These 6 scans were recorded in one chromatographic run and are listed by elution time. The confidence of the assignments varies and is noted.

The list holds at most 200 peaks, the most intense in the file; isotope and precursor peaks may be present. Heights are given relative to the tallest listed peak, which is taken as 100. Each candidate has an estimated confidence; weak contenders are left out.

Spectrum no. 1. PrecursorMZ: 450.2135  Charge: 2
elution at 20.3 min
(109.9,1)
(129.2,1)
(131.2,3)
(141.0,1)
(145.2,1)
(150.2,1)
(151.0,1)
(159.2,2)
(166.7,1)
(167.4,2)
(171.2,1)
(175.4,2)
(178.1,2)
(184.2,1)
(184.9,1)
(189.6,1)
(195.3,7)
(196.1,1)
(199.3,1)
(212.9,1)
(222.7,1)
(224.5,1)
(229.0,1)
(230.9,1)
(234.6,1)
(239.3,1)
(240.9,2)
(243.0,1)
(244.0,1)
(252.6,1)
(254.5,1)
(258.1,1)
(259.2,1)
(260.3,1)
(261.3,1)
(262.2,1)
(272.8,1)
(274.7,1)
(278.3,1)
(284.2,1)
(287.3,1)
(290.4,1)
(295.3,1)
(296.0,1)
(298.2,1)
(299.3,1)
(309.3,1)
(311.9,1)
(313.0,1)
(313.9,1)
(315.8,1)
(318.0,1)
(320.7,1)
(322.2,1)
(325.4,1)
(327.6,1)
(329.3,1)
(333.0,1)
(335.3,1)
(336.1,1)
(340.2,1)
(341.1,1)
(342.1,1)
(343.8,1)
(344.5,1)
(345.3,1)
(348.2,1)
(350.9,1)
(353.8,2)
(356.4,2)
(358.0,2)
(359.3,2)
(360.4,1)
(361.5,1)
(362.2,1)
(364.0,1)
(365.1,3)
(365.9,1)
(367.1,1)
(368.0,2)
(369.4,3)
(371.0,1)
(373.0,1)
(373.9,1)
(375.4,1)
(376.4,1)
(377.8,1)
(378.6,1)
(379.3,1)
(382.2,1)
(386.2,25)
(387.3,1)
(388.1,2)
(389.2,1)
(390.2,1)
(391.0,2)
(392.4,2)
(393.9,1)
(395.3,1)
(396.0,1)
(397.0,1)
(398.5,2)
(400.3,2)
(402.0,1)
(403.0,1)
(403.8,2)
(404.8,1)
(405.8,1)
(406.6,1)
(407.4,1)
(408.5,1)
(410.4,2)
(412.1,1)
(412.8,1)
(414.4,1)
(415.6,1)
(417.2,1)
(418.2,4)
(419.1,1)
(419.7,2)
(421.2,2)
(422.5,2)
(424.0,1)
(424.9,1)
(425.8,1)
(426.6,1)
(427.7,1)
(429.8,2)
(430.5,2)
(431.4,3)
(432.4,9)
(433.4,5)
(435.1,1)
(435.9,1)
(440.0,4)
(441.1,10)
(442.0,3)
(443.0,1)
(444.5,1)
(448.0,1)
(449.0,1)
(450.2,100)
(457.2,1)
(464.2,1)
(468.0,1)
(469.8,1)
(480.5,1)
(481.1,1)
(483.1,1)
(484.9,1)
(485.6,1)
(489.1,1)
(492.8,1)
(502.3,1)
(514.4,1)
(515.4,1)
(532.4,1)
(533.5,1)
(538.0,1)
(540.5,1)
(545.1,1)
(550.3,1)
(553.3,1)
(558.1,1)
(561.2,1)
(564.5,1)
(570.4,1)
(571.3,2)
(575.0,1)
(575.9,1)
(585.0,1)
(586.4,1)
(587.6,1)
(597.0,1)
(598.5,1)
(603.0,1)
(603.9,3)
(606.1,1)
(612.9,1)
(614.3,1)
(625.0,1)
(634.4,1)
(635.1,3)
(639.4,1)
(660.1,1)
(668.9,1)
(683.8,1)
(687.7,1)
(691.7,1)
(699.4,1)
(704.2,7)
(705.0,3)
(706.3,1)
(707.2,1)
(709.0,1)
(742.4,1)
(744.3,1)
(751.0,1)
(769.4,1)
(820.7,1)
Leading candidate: unassigned

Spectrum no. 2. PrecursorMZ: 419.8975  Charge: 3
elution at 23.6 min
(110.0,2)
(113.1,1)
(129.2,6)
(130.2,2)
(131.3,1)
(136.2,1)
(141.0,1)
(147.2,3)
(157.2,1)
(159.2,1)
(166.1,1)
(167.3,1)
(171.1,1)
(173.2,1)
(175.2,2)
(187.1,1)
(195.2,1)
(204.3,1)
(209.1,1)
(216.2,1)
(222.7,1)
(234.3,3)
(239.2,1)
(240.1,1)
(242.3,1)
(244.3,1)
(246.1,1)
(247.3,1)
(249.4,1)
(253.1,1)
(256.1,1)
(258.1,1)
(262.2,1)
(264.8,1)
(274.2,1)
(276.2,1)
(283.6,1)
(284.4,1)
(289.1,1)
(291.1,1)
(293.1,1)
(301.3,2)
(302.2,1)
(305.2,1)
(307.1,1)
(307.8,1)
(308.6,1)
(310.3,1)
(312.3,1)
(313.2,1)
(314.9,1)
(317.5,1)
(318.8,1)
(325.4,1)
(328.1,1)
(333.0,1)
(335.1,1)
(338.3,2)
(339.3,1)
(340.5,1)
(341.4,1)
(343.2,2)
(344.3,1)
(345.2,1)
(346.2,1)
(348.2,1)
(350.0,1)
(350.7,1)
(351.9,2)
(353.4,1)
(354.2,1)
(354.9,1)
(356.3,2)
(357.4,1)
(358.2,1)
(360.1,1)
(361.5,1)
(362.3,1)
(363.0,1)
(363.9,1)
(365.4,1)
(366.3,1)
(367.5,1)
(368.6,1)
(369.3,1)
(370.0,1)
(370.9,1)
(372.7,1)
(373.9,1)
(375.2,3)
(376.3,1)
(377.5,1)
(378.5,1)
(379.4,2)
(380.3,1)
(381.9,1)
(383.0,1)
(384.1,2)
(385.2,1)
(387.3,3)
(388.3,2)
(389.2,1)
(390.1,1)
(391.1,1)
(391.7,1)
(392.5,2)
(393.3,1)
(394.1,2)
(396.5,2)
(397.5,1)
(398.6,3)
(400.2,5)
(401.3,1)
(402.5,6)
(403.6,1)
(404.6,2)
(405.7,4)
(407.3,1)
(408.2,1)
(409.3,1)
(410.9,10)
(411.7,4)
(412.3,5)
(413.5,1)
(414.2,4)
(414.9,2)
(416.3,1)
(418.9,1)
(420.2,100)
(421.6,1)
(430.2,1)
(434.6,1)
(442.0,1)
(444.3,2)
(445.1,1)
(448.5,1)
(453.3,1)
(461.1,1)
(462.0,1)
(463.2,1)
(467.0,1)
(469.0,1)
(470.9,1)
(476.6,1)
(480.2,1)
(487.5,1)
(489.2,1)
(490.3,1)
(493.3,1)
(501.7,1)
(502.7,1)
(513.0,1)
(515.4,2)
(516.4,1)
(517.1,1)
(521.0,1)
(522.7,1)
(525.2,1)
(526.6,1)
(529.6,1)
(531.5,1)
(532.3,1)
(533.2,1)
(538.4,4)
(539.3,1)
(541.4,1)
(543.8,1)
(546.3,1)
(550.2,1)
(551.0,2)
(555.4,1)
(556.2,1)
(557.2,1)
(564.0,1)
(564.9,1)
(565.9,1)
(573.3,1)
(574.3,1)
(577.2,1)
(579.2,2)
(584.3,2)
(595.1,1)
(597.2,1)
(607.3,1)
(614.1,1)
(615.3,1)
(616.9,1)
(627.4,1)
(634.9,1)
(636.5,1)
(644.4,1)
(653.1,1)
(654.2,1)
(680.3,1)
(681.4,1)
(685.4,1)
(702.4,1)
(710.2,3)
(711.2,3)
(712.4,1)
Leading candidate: AVATTAVEGVPSR (prob. 90%)
Cleavages seen: 6 of 12
Taxon: Mus musculus
Fragment assignments: 175.2 -> y1, 262.2 -> y2, 644.4 -> y6, 171.1 -> b2, 343.2 -> b4, 444.3 -> b5, 414.2 -> prec-H2O+++, 445.1 -> b5 iso1

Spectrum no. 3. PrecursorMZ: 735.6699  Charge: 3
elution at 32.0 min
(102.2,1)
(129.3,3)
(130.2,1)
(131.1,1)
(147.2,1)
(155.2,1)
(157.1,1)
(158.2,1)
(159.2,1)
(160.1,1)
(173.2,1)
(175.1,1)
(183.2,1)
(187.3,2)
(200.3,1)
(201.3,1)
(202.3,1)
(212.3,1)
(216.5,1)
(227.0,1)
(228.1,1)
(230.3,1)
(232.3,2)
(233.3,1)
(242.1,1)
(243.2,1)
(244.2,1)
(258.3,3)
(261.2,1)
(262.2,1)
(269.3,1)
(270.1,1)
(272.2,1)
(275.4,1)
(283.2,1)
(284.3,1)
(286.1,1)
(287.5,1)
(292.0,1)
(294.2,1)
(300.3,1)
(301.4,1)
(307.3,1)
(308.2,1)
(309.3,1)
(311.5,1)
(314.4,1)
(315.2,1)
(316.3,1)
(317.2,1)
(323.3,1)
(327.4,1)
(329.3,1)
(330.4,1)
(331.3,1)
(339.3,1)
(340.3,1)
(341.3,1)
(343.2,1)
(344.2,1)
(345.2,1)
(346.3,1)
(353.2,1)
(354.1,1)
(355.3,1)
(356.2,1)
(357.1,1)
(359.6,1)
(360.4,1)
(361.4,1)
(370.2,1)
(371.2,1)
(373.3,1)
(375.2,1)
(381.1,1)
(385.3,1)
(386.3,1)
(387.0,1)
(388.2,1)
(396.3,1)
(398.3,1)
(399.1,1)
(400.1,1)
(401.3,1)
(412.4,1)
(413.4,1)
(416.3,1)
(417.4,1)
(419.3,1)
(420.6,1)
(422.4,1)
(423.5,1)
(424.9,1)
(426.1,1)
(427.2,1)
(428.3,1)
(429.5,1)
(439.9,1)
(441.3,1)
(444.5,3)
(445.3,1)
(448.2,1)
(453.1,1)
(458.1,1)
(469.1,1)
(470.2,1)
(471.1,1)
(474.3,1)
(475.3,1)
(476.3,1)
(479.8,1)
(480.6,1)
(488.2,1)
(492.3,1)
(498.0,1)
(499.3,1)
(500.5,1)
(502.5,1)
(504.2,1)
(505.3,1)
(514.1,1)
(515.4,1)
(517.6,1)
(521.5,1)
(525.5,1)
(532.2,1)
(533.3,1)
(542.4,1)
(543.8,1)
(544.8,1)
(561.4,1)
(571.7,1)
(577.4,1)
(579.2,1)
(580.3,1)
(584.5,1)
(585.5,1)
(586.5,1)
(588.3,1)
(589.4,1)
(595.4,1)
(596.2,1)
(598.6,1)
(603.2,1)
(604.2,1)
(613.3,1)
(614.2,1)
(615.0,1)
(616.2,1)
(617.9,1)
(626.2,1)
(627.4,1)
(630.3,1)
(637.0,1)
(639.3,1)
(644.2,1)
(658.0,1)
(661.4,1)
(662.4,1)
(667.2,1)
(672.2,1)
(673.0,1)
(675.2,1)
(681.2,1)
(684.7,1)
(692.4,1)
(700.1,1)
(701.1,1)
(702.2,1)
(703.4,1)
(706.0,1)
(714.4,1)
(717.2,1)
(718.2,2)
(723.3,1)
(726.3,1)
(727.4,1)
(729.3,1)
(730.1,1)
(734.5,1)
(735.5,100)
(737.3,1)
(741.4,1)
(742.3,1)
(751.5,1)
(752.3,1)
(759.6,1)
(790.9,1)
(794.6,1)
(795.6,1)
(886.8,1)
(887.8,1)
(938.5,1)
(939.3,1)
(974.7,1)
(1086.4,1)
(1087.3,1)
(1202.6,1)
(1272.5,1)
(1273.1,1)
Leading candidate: AGEASAESTGAADGAAPEEGEAKK via the M+1 peak (prob. 90%)
Cleavages seen: 15 of 23
Fragment assignments: 147.2 -> y1, 275.4 -> y2, 346.3 -> y3, 475.3 -> y4, 532.2 -> y5, 661.4 -> y6, 444.5 -> y8++, 637.0 -> y13++, 701.1 -> y15++, 751.5 -> y16++, 938.5 -> y20++, 258.3 -> b3, 329.3 -> b4, 416.3 -> b5, 616.2 -> b7, 703.4 -> b8, 502.5 -> b12++, 398.3 -> b5-H2O, 417.4 -> b5 iso1, 476.3 -> y4 iso1, 533.3 -> y5 iso1, 662.4 -> y6 iso1

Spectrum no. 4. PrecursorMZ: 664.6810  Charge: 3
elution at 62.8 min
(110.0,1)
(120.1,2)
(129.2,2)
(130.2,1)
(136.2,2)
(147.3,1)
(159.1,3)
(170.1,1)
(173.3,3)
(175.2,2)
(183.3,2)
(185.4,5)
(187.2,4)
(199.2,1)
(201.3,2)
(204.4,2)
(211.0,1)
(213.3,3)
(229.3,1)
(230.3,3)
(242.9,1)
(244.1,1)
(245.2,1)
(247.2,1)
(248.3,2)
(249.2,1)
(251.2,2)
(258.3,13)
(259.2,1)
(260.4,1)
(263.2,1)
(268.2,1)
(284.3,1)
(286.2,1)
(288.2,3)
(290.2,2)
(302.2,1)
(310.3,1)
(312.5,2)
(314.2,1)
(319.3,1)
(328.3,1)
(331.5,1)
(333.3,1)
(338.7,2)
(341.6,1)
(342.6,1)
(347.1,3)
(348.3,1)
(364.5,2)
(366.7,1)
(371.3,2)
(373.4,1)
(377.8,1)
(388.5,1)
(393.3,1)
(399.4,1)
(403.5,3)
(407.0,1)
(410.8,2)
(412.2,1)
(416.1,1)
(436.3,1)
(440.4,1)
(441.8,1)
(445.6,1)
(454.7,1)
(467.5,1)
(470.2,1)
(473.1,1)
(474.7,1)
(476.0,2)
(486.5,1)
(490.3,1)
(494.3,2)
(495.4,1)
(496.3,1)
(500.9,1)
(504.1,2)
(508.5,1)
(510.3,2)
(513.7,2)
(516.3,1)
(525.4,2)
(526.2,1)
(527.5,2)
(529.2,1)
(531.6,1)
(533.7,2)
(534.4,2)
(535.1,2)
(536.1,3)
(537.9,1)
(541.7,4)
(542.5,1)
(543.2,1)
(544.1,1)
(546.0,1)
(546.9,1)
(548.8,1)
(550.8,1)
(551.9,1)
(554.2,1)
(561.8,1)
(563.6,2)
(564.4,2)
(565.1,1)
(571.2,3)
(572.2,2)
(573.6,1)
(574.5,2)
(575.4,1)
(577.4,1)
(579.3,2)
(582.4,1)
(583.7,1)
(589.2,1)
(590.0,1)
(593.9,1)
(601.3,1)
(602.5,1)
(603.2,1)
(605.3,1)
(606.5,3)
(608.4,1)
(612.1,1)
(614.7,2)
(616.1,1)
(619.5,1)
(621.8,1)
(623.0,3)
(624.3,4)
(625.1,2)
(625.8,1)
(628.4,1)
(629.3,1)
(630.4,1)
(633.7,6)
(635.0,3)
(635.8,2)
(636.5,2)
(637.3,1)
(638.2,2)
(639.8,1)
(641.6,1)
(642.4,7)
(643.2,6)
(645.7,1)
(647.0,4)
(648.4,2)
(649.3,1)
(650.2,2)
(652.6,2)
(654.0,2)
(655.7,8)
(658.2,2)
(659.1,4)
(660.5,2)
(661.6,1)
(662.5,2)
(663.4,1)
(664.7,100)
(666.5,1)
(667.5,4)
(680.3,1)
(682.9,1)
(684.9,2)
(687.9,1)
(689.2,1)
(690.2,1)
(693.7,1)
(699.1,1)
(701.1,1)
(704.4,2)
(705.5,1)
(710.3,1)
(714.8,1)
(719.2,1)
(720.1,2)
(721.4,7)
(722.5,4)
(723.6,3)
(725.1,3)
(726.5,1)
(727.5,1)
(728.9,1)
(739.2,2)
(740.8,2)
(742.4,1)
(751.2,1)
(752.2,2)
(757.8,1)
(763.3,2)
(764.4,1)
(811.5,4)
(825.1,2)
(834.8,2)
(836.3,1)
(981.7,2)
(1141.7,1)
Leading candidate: AWIPSENIQDITVNVHR (prob. 75%)
Fragment assignments: 624.3 -> y5, 811.5 -> y14++, 258.3 -> b2, 684.9 -> b12++, 110.0 -> imm(H), 159.1 -> imm(W)

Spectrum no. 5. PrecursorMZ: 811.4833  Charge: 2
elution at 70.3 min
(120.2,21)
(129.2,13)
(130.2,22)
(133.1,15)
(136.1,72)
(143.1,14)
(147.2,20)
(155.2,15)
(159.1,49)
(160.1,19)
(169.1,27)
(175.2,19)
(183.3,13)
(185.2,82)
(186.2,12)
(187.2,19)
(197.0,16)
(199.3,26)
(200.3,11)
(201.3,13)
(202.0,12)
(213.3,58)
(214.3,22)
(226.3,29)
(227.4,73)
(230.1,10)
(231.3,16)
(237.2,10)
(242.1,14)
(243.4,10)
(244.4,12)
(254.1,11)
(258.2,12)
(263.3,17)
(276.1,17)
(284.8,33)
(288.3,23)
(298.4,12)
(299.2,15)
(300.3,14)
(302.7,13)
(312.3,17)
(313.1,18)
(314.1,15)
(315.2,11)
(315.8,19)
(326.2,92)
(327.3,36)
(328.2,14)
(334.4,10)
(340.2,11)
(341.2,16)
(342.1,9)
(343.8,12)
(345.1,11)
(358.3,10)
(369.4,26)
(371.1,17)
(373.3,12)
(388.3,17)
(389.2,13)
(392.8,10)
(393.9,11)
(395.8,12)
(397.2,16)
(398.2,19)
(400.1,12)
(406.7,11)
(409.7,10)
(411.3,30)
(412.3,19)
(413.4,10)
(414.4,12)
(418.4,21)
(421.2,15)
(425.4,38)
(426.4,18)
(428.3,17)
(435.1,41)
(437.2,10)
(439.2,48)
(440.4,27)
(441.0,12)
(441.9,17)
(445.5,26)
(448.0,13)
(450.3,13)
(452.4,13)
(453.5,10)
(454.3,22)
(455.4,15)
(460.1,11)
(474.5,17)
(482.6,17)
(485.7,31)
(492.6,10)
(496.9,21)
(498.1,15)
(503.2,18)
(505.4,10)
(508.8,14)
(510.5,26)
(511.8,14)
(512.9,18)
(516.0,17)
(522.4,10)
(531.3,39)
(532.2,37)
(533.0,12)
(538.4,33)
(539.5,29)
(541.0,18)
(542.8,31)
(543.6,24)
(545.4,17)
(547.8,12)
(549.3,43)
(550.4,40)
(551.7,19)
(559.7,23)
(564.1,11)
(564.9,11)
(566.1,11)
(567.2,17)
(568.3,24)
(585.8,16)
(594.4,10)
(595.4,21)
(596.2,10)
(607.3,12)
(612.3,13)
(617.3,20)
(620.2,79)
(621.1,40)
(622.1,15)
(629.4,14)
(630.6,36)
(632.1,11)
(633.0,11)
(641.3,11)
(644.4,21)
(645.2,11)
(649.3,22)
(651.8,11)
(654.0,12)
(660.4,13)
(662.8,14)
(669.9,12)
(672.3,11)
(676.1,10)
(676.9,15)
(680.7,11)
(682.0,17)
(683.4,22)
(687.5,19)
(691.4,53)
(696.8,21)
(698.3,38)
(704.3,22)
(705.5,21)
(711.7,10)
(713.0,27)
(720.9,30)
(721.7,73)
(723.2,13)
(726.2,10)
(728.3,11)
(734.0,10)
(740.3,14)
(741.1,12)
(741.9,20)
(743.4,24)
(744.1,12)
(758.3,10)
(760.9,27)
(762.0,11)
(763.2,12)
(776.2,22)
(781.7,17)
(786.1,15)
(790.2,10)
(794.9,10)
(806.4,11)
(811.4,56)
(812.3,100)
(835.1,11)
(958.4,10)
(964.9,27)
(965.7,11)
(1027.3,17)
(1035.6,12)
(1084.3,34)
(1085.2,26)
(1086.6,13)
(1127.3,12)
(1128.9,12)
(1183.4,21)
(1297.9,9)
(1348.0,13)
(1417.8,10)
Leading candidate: LIVLVGPSGVGVNELR (prob. 99%)
Cleavages seen: 10 of 15
Taxon: Mus musculus
Fragment assignments: 175.2 -> y1, 288.3 -> y2, 531.3 -> y4, 630.6 -> y5, 687.5 -> y6, 1084.3 -> y11, 542.8 -> y11++, 698.3 -> y14++, 227.4 -> b2, 326.2 -> b3, 439.2 -> b4, 538.4 -> b5, 595.4 -> b6, 421.2 -> b4-H2O, 1085.2 -> y11 iso1

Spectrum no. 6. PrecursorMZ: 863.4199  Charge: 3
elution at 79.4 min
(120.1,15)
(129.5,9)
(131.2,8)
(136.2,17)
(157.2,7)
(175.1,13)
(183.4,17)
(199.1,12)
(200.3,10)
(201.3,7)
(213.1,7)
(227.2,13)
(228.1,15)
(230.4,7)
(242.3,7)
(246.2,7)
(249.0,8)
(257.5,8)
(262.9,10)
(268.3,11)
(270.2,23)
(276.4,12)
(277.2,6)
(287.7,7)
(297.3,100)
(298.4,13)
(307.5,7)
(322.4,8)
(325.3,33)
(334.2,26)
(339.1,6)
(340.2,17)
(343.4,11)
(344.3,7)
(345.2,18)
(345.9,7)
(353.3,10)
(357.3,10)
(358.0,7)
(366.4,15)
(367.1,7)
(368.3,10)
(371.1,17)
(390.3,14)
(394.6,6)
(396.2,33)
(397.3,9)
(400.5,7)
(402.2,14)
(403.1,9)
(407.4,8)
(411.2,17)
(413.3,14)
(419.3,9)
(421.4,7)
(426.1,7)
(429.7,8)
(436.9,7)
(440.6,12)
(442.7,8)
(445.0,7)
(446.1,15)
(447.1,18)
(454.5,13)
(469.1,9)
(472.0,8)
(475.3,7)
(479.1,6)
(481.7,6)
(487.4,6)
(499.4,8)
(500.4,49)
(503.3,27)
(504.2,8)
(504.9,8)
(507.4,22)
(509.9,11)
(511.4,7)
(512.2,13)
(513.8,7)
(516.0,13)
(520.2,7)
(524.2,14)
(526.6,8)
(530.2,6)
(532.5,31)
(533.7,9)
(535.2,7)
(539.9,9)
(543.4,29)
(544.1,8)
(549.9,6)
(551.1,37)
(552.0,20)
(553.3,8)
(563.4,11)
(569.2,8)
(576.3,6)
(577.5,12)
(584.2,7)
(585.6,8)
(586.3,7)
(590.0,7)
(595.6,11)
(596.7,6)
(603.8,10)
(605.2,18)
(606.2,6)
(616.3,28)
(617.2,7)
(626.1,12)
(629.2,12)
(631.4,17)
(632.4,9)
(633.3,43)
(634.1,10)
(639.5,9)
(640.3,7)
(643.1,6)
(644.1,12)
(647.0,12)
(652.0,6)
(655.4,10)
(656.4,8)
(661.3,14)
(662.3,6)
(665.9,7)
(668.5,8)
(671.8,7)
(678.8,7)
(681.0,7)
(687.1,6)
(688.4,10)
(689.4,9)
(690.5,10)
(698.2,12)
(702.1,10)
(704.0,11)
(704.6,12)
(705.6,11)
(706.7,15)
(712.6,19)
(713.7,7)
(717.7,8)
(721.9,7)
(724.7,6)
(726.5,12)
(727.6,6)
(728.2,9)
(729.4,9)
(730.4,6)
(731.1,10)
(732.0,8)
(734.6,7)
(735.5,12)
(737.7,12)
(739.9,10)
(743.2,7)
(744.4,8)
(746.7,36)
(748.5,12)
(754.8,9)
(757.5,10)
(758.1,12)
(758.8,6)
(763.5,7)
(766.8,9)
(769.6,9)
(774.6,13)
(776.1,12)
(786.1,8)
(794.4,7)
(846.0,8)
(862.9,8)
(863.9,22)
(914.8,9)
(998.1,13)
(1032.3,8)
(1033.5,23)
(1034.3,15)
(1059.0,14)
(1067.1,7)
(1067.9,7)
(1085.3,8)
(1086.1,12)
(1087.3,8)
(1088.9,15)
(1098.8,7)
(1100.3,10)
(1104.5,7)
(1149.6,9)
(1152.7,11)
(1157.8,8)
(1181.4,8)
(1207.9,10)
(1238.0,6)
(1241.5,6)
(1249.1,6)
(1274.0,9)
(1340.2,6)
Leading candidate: [Acetyl]-ANPAQPPLQDPGSTSPLELPEMEK (prob. 90%)
Cleavages seen: 9 of 23
Taxon: Mus musculus
Fragment assignments: 276.4 -> y2, 633.3 -> y5, 746.7 -> y6, 681.0 -> y12++, 758.1 -> y14++, 228.1 -> b2, 325.3 -> b3, 396.2 -> b4, 524.2 -> b5, 297.3 -> a3, 397.3 -> b4 iso1, 634.1 -> y5 iso1

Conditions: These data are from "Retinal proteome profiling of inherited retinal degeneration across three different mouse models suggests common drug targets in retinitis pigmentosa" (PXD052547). The sample is from Mus musculus. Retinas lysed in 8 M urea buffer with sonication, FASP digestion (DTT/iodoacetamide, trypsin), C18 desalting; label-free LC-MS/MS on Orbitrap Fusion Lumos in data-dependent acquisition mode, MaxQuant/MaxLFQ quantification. Peptides were produced with trypsin as the protease. Acquisition: HCD on Orbitrap Fusion Lumos. MS2 resolution: low (0.5 m/z tolerance).